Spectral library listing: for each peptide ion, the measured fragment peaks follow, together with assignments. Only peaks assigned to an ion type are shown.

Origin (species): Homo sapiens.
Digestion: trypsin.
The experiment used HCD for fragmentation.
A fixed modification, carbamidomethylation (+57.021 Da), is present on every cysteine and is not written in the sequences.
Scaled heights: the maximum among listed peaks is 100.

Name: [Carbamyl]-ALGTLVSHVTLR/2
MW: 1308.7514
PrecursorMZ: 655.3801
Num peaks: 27
175.12 20 y1
200.14 6 a2
228.13 27 b2
254.15 16 internal LGT-H2O
272.16 11 internal LGT
285.15 27 b3
288.20 6 y2
368.19 32 b4-H2O
386.20 22 b4
389.25 15 y3
406.24 8 y7²⁺
462.78 11 y8²⁺
481.28 22 b5-H2O
488.32 12 y4
513.31 11 y9²⁺
532.81 8 y10-H2O²⁺
541.82 19 y10²⁺
589.36 7 y11-H2O²⁺
598.36 26 b6
625.38 33 y5
646.37 7 p-H2O²⁺
712.41 100 y6
811.48 85 y7
924.56 40 y8
1025.61 20 y9
1064.62 6 y10-H2O
1082.63 54 y10
Match probability: 99%

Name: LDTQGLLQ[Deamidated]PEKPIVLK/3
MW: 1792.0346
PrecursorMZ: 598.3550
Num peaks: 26
129.10 18 y1-H2O
130.09 9 y1-NH3
147.11 18 y1
201.12 31 a2
229.12 51 b2
230.11 23 internal TQ
243.13 11 internal LQ[Deamidated]
260.20 19 y2
284.20 13 internal GLL
287.14 9 internal TQG
355.20 13 internal PEK
462.30 49 y8²⁺
517.81 14 y9-H2O²⁺
569.40 27 y5
583.37 12 y10²⁺
664.41 19 internal PEKPIV
668.42 74 y12²⁺
697.50 12 y6
723.94 18 y13-NH3²⁺
732.45 12 y13²⁺
782.97 35 y14²⁺
831.48 10 y15-H2O²⁺
840.48 23 y15²⁺
923.59 100 y8
1052.64 22 y9
1165.72 21 y10
Match probability: 99%